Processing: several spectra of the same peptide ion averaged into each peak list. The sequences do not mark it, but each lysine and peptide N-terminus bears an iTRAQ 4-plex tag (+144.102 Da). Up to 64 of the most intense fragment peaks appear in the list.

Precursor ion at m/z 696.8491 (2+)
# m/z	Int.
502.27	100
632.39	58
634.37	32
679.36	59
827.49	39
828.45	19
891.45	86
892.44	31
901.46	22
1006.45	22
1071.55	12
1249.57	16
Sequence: ELDEQAAAVM[Oxidation]R, 99%
Molecular formula: C54[13C]3H97N16[15N]O21S
Theoretical neutral mass: 1391.6837 Da
Backbone bonds with an ion: 5 of 10
Order not shown by the fragments: E1-L2, E4-Q5, A8-V9, M10-R11
Matched peaks: 502.27 = b3; 634.37 = y6; 891.45 = y8; 892.44 = y8 isotope; 901.46 = b7; 1006.45 = y9; 1071.55 = b9

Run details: In terms of species, the sample is from Arabidopsis thaliana. Note that fragmentation was by CID. Low-resolution MS/MS; allow 0.5 m/z on fragment masses.